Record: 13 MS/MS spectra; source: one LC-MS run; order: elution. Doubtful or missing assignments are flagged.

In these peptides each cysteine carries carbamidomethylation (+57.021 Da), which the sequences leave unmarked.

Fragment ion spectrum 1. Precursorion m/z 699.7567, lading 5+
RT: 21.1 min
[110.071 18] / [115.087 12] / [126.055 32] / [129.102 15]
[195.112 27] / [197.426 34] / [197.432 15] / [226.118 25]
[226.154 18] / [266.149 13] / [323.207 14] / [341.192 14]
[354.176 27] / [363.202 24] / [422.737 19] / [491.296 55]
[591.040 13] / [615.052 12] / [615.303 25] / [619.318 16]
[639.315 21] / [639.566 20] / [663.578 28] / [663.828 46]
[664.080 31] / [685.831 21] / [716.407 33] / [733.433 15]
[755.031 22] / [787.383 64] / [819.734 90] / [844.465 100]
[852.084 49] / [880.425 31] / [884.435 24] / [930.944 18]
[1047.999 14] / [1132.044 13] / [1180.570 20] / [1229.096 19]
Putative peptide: KPPPAPQQPPPPPAPHPQQHPQQHPQN[Deamidated]QAHGK
Confidence: about even
Other possibilities: KPPPAPQQPPPPPAPHPQQHPQQHPQNQ[Deamidated]AHGK (less likely); KPPPAPQQPPPPPAPHPQQHPQQHPQ[Deamidated]NQAHGK (less likely)
The doubt is over which residue is modified.
Species: Homo sapiens
Assigned peaks (best match):
[110.071 18] [imm H] / [115.087 12] [?] / [126.055 32] [?] / [129.102 15] [y1-18]
[195.112 27] [internal-PP] / [197.426 34] [?] / [197.432 15] [?] / [226.118 25] [internal-PQ]
[226.154 18] [b2] / [266.149 13] [internal-PPA] / [323.207 14] [b3] / [341.192 14] [y3]
[354.176 27] [internal-PQQ] / [363.202 24] [internal-PPPA] / [422.737 19] [b8^2] / [491.296 55] [b5]
[591.040 13] [?] / [615.052 12] [?] / [615.303 25] [?] / [619.318 16] [internal-PPAPQQ]
[639.315 21] [?] / [639.566 20] [?] / [663.578 28] [?] / [663.828 46] [?]
[664.080 31] [?] / [685.831 21] [y12^2] / [716.407 33] [b7] / [733.433 15] [?]
[755.031 22] [y20^3] / [787.383 64] [y21^3] / [819.734 90] [y22^3] / [844.465 100] [b8]
[852.084 49] [y23^3] / [880.425 31] [y8] / [884.435 24] [y24^3] / [930.944 18] [y16^2]
[1047.999 14] [y18^2] / [1132.044 13] [y20^2] / [1180.570 20] [y21^2] / [1229.096 19] [y22^2]

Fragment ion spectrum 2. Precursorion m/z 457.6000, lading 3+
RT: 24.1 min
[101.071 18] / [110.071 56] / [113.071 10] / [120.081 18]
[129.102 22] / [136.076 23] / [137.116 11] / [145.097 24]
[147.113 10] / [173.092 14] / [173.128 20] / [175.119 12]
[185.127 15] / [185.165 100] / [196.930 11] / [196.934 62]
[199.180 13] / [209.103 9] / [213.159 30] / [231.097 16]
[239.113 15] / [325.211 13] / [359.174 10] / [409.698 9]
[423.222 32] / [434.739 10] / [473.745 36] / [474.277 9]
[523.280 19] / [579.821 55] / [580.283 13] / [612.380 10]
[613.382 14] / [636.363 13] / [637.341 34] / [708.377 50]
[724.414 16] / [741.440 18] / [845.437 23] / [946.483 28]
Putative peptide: VIIVTHAYGNRK
Confidence: almost certain
Theoretical neutral mass: 1369.7830 Da | Bond coverage: 9 of 11 | Species: Homo sapiens
Assigned peaks:
[101.071 18] [?] / [110.071 56] [imm H] / [113.071 10] [?] / [120.081 18] [?]
[129.102 22] [y1-18] / [136.076 23] [imm Y] / [137.116 11] [?] / [145.097 24] [?]
[147.113 10] [y1] / [173.092 14] [?] / [173.128 20] [?] / [175.119 12] [?]
[185.127 15] [?] / [185.165 100] [a2] / [196.930 11] [?] / [196.934 62] [?]
[199.180 13] [?] / [209.103 9] [internal-HA] / [213.159 30] [b2] / [231.097 16] [?]
[239.113 15] [internal-TH] / [325.211 13] [?] / [359.174 10] [?] / [409.698 9] [?]
[423.222 32] [y7^2] / [434.739 10] [?] / [473.745 36] [y8^2] / [474.277 9] [y4]
[523.280 19] [y9^2] / [579.821 55] [y10^2] / [580.283 13] [?] / [612.380 10] [?]
[613.382 14] [?] / [636.363 13] [y11^2] / [637.341 34] [y5] / [708.377 50] [y6]
[724.414 16] [?] / [741.440 18] [?] / [845.437 23] [y7] / [946.483 28] [y8]

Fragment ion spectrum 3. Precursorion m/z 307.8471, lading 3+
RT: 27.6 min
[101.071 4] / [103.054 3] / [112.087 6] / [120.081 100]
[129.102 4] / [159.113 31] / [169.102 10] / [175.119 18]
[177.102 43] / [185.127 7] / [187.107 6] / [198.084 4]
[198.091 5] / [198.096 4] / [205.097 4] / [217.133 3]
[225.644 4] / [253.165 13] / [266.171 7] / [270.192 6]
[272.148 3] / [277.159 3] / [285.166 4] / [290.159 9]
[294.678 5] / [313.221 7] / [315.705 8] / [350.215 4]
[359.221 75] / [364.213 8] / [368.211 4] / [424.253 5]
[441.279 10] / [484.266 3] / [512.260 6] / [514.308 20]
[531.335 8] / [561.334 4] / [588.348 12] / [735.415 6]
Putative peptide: GFSVTVRR
Confidence: highly likely
Theoretical neutral mass: 920.5192 Da | Bond coverage: 4 of 7 | Species: Homo sapiens
Assigned peaks:
[101.071 4] [?] / [103.054 3] [?] / [112.087 6] [imm R-17] / [120.081 100] [imm F]
[129.102 4] [?] / [159.113 31] [internal-SV-28] / [169.102 10] [?] / [175.119 18] [y1]
[177.102 43] [a2] / [185.127 7] [?] / [187.107 6] [internal-SV] / [198.084 4] [?]
[198.091 5] [?] / [198.096 4] [?] / [205.097 4] [b2] / [217.133 3] [?]
[225.644 4] [?] / [253.165 13] [?] / [266.171 7] [y4^2] / [270.192 6] [?]
[272.148 3] [?] / [277.159 3] [?] / [285.166 4] [?] / [290.159 9] [?]
[294.678 5] [?] / [313.221 7] [?] / [315.705 8] [y5^2] / [350.215 4] [y6-18^2]
[359.221 75] [y6^2] / [364.213 8] [?] / [368.211 4] [?] / [424.253 5] [?]
[441.279 10] [?] / [484.266 3] [?] / [512.260 6] [?] / [514.308 20] [y4-17]
[531.335 8] [y4] / [561.334 4] [?] / [588.348 12] [?] / [735.415 6] [?]

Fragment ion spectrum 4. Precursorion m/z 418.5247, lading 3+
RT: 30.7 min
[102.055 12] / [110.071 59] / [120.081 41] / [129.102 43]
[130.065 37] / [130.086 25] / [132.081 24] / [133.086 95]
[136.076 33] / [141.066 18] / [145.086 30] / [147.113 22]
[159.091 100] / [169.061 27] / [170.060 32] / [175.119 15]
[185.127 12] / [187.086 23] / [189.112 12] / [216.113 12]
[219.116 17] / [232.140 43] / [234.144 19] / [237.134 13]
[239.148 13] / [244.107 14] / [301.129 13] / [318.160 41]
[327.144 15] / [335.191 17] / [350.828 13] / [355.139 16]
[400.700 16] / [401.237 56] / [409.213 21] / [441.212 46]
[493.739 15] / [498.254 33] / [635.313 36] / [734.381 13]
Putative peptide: EGWM[Oxidation]VHYTSK
Confidence: almost certain
Theoretical neutral mass: 1252.5547 Da | Bond coverage: 7 of 9 | Species: Homo sapiens
Assigned peaks:
[102.055 12] [a1] / [110.071 59] [imm H] / [120.081 41] [?] / [129.102 43] [y1-18]
[130.065 37] [?] / [130.086 25] [y1-17] / [132.081 24] [?] / [133.086 95] [?]
[136.076 33] [imm Y] / [141.066 18] [?] / [145.086 30] [?] / [147.113 22] [y1]
[159.091 100] [imm W] / [169.061 27] [b2-18] / [170.060 32] [?] / [175.119 15] [?]
[185.127 12] [?] / [187.086 23] [?] / [189.112 12] [?] / [216.113 12] [internal-GW-28]
[219.116 17] [?] / [232.140 43] [?] / [234.144 19] [y2] / [237.134 13] [internal-VH]
[239.148 13] [?] / [244.107 14] [internal-GW] / [301.129 13] [internal-HY] / [318.160 41] [y5^2]
[327.144 15] [?] / [335.191 17] [y3] / [350.828 13] [?] / [355.139 16] [b3-18]
[400.700 16] [?] / [401.237 56] [?] / [409.213 21] [y7-64^2] / [441.212 46] [y7^2]
[493.739 15] [?] / [498.254 33] [y4] / [635.313 36] [y5] / [734.381 13] [y6]

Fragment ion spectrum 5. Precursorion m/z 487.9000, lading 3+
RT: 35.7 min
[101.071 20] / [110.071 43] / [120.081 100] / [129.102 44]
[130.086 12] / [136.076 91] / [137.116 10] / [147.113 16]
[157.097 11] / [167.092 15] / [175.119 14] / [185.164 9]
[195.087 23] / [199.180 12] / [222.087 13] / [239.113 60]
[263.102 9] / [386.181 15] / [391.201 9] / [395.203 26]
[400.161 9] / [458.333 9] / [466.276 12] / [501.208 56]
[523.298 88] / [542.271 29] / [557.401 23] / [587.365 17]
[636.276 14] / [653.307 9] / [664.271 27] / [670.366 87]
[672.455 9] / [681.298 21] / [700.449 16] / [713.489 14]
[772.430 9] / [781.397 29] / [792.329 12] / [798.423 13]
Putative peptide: THFDYQFGYRK
Confidence: almost certain
Theoretical neutral mass: 1460.6837 Da | Bond coverage: 8 of 10 | Species: Homo sapiens
Assigned peaks:
[101.071 20] [imm Q] / [110.071 43] [imm H] / [120.081 100] [imm F] / [129.102 44] [y1-18]
[130.086 12] [y1-17] / [136.076 91] [imm Y] / [137.116 10] [?] / [147.113 16] [y1]
[157.097 11] [?] / [167.092 15] [?] / [175.119 14] [?] / [185.164 9] [?]
[195.087 23] [?] / [199.180 12] [?] / [222.087 13] [?] / [239.113 60] [b2]
[263.102 9] [internal-FD] / [386.181 15] [b3] / [391.201 9] [y6-17^2] / [395.203 26] [?]
[400.161 9] [internal-HFD] / [458.333 9] [?] / [466.276 12] [y3] / [501.208 56] [b4]
[523.298 88] [y4] / [542.271 29] [?] / [557.401 23] [?] / [587.365 17] [?]
[636.276 14] [a5] / [653.307 9] [?] / [664.271 27] [b5] / [670.366 87] [y5]
[672.455 9] [?] / [681.298 21] [?] / [700.449 16] [?] / [713.489 14] [?]
[772.430 9] [?] / [781.397 29] [y6-17] / [792.329 12] [b6] / [798.423 13] [y6]

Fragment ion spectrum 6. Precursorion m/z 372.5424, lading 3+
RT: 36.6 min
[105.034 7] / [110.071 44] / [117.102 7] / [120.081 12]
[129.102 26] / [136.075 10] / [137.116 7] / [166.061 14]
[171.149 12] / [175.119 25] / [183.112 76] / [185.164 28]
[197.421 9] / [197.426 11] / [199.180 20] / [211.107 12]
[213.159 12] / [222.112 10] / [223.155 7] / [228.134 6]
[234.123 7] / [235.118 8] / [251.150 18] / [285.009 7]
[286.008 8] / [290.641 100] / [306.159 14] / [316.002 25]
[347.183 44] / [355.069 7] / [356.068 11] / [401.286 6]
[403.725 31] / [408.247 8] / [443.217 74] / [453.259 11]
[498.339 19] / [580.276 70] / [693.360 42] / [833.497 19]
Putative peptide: [Gln->pyro-Glu]-QVVIIHHMR
Confidence: almost certain
Theoretical neutral mass: 1114.6070 Da | Bond coverage: 7 of 8 | Species: Homo sapiens
Assigned peaks:
[105.034 7] [?] / [110.071 44] [imm H] / [117.102 7] [?] / [120.081 12] [?]
[129.102 26] [?] / [136.075 10] [?] / [137.116 7] [?] / [166.061 14] [?]
[171.149 12] [?] / [175.119 25] [y1] / [183.112 76] [a2] / [185.164 28] [internal-VI-28]
[197.421 9] [?] / [197.426 11] [?] / [199.180 20] [?] / [211.107 12] [b2]
[213.159 12] [internal-VI] / [222.112 10] [y3^2] / [223.155 7] [internal-IH-28] / [228.134 6] [?]
[234.123 7] [?] / [235.118 8] [?] / [251.150 18] [internal-IH] / [285.009 7] [?]
[286.008 8] [?] / [290.641 100] [y4^2] / [306.159 14] [y2] / [316.002 25] [?]
[347.183 44] [y5^2] / [355.069 7] [?] / [356.068 11] [?] / [401.286 6] [?]
[403.725 31] [y6^2] / [408.247 8] [?] / [443.217 74] [y3] / [453.259 11] [y7^2]
[498.339 19] [?] / [580.276 70] [y4] / [693.360 42] [y5] / [833.497 19] [?]

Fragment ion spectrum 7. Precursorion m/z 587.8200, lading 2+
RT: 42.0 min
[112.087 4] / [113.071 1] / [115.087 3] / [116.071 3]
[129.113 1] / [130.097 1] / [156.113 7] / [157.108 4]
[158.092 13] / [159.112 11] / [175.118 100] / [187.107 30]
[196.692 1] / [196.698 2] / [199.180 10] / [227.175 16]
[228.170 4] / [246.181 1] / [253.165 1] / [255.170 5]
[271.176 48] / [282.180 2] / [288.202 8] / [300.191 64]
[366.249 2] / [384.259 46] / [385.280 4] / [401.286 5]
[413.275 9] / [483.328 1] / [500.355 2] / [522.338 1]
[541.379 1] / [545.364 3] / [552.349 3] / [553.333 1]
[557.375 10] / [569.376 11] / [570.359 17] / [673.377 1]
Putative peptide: QM[Oxidation]LLFTHIR
Confidence: about even
Assigned peaks:
[112.087 4] [imm R-17] / [113.071 1] [?] / [115.087 3] [?] / [116.071 3] [?]
[129.113 1] [imm R] / [130.097 1] [?] / [156.113 7] [?] / [157.108 4] [y1-18]
[158.092 13] [y1-17] / [159.112 11] [?] / [175.118 100] [y1] / [187.107 30] [?]
[196.692 1] [?] / [196.698 2] [?] / [199.180 10] [?] / [227.175 16] [?]
[228.170 4] [?] / [246.181 1] [?] / [253.165 1] [?] / [255.170 5] [?]
[271.176 48] [y2-17] / [282.180 2] [?] / [288.202 8] [y2] / [300.191 64] [?]
[366.249 2] [?] / [384.259 46] [?] / [385.280 4] [?] / [401.286 5] [?]
[413.275 9] [?] / [483.328 1] [?] / [500.355 2] [?] / [522.338 1] [?]
[541.379 1] [?] / [545.364 3] [?] / [552.349 3] [?] / [553.333 1] [?]
[557.375 10] [?] / [569.376 11] [?] / [570.359 17] [?] / [673.377 1] [y5]

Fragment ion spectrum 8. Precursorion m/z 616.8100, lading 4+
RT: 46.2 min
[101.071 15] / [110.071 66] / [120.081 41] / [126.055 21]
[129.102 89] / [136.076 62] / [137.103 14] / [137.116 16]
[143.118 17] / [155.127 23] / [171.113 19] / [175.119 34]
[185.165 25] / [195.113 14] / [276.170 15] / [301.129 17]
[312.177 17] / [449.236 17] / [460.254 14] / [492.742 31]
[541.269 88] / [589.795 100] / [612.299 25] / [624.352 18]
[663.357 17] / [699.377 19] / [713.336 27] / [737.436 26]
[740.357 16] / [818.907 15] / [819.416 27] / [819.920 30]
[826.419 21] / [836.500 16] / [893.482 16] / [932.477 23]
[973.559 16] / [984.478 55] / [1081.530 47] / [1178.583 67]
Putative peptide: LGLNQHYPSFKPPPFQYHHR with an M+1 precursor
Confidence: more likely than not
Other possibilities: LGLN[Deamidated]QHYPSFKPPPFQYHHR (less likely); LGLNQ[Deamidated]HYPSFKPPPFQYHHR (less likely)
Species: Homo sapiens
Assigned peaks (best match):
[101.071 15] [imm Q] / [110.071 66] [imm H] / [120.081 41] [imm F] / [126.055 21] [?]
[129.102 89] [?] / [136.076 62] [imm Y] / [137.103 14] [?] / [137.116 16] [?]
[143.118 17] [a2] / [155.127 23] [?] / [171.113 19] [b2] / [175.119 34] [y1]
[185.165 25] [?] / [195.113 14] [internal-PP] / [276.170 15] [internal-FK] / [301.129 17] [internal-HY]
[312.177 17] [y2] / [449.236 17] [y3] / [460.254 14] [internal-PSFK] / [492.742 31] [y7^2]
[541.269 88] [y8^2] / [589.795 100] [y9^2] / [612.299 25] [y4] / [624.352 18] [?]
[663.357 17] [b6] / [699.377 19] [?] / [713.336 27] [?] / [737.436 26] [?]
[740.357 16] [y5] / [818.907 15] [?] / [819.416 27] [y13^2] / [819.920 30] [y13^2 isotope]
[826.419 21] [b7] / [836.500 16] [?] / [893.482 16] [?] / [932.477 23] [?]
[973.559 16] [?] / [984.478 55] [y7] / [1081.530 47] [y8] / [1178.583 67] [y9]

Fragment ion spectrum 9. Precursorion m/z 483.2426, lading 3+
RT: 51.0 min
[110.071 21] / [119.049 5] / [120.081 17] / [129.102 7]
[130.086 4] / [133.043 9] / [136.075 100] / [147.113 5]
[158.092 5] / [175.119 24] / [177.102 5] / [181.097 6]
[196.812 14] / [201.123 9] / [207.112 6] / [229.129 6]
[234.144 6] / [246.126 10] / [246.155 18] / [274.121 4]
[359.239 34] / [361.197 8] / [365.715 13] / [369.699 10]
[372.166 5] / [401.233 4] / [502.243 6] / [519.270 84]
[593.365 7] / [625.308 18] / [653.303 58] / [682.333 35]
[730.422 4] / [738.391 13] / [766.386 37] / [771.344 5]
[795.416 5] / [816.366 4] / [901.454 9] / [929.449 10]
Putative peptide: GFRYELYCLAR
Confidence: almost certain
Theoretical neutral mass: 1446.7078 Da | Bond coverage: 7 of 10 | Species: Homo sapiens
Assigned peaks:
[110.071 21] [?] / [119.049 5] [?] / [120.081 17] [imm F] / [129.102 7] [?]
[130.086 4] [?] / [133.043 9] [imm C(cam)] / [136.075 100] [imm Y] / [147.113 5] [?]
[158.092 5] [y1-17] / [175.119 24] [y1] / [177.102 5] [a2] / [181.097 6] [?]
[196.812 14] [?] / [201.123 9] [?] / [207.112 6] [?] / [229.129 6] [y2-17]
[234.144 6] [?] / [246.126 10] [internal-CL-28] / [246.155 18] [y2] / [274.121 4] [internal-CL]
[359.239 34] [y3] / [361.197 8] [b3] / [365.715 13] [?] / [369.699 10] [?]
[372.166 5] [?] / [401.233 4] [?] / [502.243 6] [y4-17] / [519.270 84] [y4]
[593.365 7] [?] / [625.308 18] [a5] / [653.303 58] [b5] / [682.333 35] [y5]
[730.422 4] [?] / [738.391 13] [a6] / [766.386 37] [b6] / [771.344 5] [?]
[795.416 5] [y6] / [816.366 4] [?] / [901.454 9] [a7] / [929.449 10] [b7]

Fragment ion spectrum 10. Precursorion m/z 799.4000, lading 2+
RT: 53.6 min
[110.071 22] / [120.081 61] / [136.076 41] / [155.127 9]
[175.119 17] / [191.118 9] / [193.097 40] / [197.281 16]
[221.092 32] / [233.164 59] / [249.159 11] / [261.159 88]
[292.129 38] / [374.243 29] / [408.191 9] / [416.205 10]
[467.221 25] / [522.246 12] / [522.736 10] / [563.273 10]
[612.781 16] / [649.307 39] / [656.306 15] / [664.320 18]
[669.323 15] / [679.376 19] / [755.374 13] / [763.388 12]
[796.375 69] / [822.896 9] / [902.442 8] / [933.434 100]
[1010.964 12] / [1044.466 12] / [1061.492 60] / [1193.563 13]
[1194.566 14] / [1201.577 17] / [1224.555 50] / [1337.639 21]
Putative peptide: FLLYQHFSCNIR
Confidence: almost certain
Theoretical neutral mass: 1596.7871 Da | Bond coverage: 7 of 11 | Species: Homo sapiens
Assigned peaks:
[110.071 22] [imm H] / [120.081 61] [imm F] / [136.076 41] [imm Y] / [155.127 9] [?]
[175.119 17] [y1] / [191.118 9] [?] / [193.097 40] [?] / [197.281 16] [?]
[221.092 32] [?] / [233.164 59] [a2] / [249.159 11] [?] / [261.159 88] [b2]
[292.129 38] [internal-YQ] / [374.243 29] [b3] / [408.191 9] [?] / [416.205 10] [?]
[467.221 25] [y7^2] / [522.246 12] [y8-18^2] / [522.736 10] [y8-17^2] / [563.273 10] [?]
[612.781 16] [y9^2] / [649.307 39] [y5] / [656.306 15] [?] / [664.320 18] [?]
[669.323 15] [y10^2] / [679.376 19] [?] / [755.374 13] [?] / [763.388 12] [?]
[796.375 69] [y6] / [822.896 9] [?] / [902.442 8] [?] / [933.434 100] [y7]
[1010.964 12] [?] / [1044.466 12] [y8-17] / [1061.492 60] [y8] / [1193.563 13] [?]
[1194.566 14] [?] / [1201.577 17] [?] / [1224.555 50] [y9] / [1337.639 21] [y10]

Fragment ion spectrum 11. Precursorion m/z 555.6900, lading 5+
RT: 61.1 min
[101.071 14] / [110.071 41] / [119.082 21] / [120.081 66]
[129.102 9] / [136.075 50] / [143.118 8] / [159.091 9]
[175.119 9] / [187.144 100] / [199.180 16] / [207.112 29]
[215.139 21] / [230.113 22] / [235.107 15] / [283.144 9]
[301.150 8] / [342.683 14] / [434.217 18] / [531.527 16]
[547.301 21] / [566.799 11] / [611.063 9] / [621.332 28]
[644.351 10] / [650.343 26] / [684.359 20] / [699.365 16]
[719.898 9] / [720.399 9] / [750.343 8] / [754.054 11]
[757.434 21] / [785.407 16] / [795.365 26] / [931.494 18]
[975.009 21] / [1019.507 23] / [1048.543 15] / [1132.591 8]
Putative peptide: TLTQAYFSPERPLHLSFTHLVCR with an M+1 precursor
Confidence: highly likely
Theoretical neutral mass: 2772.4170 Da | Bond coverage: 11 of 22 | Species: Homo sapiens
Assigned peaks:
[101.071 14] [imm Q] / [110.071 41] [imm H] / [119.082 21] [?] / [120.081 66] [imm F]
[129.102 9] [?] / [136.075 50] [imm Y] / [143.118 8] [?] / [159.091 9] [?]
[175.119 9] [y1] / [187.144 100] [a2] / [199.180 16] [?] / [207.112 29] [internal-AY-28]
[215.139 21] [b2] / [230.113 22] [internal-TQ] / [235.107 15] [internal-AY] / [283.144 9] [?]
[301.150 8] [internal-TQA] / [342.683 14] [y5^2] / [434.217 18] [y3] / [531.527 16] [?]
[547.301 21] [y4] / [566.799 11] [y9^2] / [611.063 9] [?] / [621.332 28] [y15^3]
[644.351 10] [?] / [650.343 26] [y16^3] / [684.359 20] [y5] / [699.365 16] [y17^3]
[719.898 9] [?] / [720.399 9] [?] / [750.343 8] [?] / [754.054 11] [?]
[757.434 21] [?] / [785.407 16] [y6] / [795.365 26] [?] / [931.494 18] [y15^2]
[975.009 21] [y16^2] / [1019.507 23] [y8] / [1048.543 15] [y17^2] / [1132.591 8] [y9]

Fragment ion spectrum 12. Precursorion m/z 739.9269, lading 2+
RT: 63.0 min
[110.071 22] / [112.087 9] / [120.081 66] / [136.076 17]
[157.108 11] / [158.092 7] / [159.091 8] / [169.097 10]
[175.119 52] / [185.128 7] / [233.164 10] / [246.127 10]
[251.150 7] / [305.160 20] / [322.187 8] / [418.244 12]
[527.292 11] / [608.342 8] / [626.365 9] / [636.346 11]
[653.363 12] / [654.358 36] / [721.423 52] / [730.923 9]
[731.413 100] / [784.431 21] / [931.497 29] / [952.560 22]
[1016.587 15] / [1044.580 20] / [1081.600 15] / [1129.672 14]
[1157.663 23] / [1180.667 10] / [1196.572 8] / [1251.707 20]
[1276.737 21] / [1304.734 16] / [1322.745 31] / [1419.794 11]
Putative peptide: RAAVESLGFILFR
Confidence: almost certain
Theoretical neutral mass: 1477.8405 Da | Bond coverage: 10 of 12 | Species: Homo sapiens
Assigned peaks:
[110.071 22] [?] / [112.087 9] [imm R-17] / [120.081 66] [imm F] / [136.076 17] [?]
[157.108 11] [y1-18] / [158.092 7] [y1-17] / [159.091 8] [?] / [169.097 10] [?]
[175.119 52] [y1] / [185.128 7] [?] / [233.164 10] [?] / [246.127 10] [?]
[251.150 7] [?] / [305.160 20] [y2-17] / [322.187 8] [y2] / [418.244 12] [y3-17]
[527.292 11] [b5] / [608.342 8] [?] / [626.365 9] [?] / [636.346 11] [?]
[653.363 12] [y12-17^2] / [654.358 36] [?] / [721.423 52] [?] / [730.923 9] [parent-18^2]
[731.413 100] [parent-17^2] / [784.431 21] [b8] / [931.497 29] [b9] / [952.560 22] [y8]
[1016.587 15] [a10] / [1044.580 20] [b10] / [1081.600 15] [y9] / [1129.672 14] [a11]
[1157.663 23] [b11] / [1180.667 10] [y10] / [1196.572 8] [?] / [1251.707 20] [y11]
[1276.737 21] [a12] / [1304.734 16] [b12] / [1322.745 31] [y12] / [1419.794 11] [?]

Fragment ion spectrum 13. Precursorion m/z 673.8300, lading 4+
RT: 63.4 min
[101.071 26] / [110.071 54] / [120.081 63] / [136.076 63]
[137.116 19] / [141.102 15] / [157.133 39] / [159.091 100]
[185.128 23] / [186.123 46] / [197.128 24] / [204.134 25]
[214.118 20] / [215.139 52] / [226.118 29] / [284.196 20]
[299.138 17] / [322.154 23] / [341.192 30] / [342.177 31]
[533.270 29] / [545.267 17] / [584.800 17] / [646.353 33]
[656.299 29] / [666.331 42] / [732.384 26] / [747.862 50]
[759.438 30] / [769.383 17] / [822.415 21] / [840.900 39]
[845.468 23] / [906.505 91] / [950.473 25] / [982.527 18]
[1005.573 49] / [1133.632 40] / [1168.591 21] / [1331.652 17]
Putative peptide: ELPQGTSGQLWYYGEHLFMLHGK with an M+1 precursor
Confidence: highly likely
Theoretical neutral mass: 2690.2951 Da | Bond coverage: 9 of 22 | Species: Homo sapiens
Assigned peaks:
[101.071 26] [imm Q] / [110.071 54] [imm H] / [120.081 63] [imm F] / [136.076 63] [imm Y]
[137.116 19] [?] / [141.102 15] [?] / [157.133 39] [?] / [159.091 100] [imm W]
[185.128 23] [?] / [186.123 46] [y2-18] / [197.128 24] [?] / [204.134 25] [y2]
[214.118 20] [?] / [215.139 52] [a2] / [226.118 29] [internal-PQ] / [284.196 20] [?]
[299.138 17] [?] / [322.154 23] [?] / [341.192 30] [y3] / [342.177 31] [?]
[533.270 29] [?] / [545.267 17] [?] / [584.800 17] [y10^2] / [646.353 33] [?]
[656.299 29] [?] / [666.331 42] [y11^2] / [732.384 26] [y6] / [747.862 50] [y12^2]
[759.438 30] [?] / [769.383 17] [?] / [822.415 21] [?] / [840.900 39] [y13^2]
[845.468 23] [y7] / [906.505 91] [?] / [950.473 25] [?] / [982.527 18] [y8]
[1005.573 49] [?] / [1133.632 40] [?] / [1168.591 21] [y10] / [1331.652 17] [y11]

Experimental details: organism=Homo sapiens. Experimental condition: strain: HEK293; material: cells; method: SILAC labelling; fraction: 13. Enzyme: trypsin. Fragmentation by HCD.